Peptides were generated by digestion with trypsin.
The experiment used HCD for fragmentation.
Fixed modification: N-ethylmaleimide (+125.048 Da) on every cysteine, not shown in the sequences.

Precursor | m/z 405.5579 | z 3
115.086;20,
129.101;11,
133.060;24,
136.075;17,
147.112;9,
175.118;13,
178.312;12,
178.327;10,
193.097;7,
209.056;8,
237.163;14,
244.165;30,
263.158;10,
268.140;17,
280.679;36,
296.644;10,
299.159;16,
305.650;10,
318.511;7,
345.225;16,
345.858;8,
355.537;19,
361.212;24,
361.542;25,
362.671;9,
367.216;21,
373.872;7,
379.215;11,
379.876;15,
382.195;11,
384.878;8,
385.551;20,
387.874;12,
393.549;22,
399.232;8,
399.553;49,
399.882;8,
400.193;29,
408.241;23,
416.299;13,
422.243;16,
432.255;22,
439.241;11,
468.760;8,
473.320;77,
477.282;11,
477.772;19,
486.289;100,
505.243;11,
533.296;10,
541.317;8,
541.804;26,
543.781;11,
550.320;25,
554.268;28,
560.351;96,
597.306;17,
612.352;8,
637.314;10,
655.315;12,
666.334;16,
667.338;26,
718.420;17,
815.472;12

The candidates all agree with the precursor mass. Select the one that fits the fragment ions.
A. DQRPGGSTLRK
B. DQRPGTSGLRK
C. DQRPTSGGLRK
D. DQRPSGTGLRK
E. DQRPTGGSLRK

Choice B, DQRPGTSGLRK. The number of matched b and y ions is 9 for A, 14 for B, 10 for C, 10 for D and 11 for E.

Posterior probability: 0.99
Marked peaks: 129.101 (y1-H2O); 147.112 (y1); 237.163 (y4++); 280.679 (y5++); 362.671 (b7-H2O++); 367.216 (y10+++); 399.232 (y8-H2O++); 399.553 (parent-H2O+++); 399.882 (parent-NH3+++); 400.193 (b3); 408.241 (y8++); 416.299 (y3); 439.241 (internal QRPG); 473.320 (y4); 477.282 (y9-H2O++); 486.289 (y9++); 541.317 (y10-H2O++); 541.804 (y10-NH3++); 550.320 (y10++); 554.268 (b5); 560.351 (y5); 655.315 (b6); 718.420 (y7); 815.472 (y8)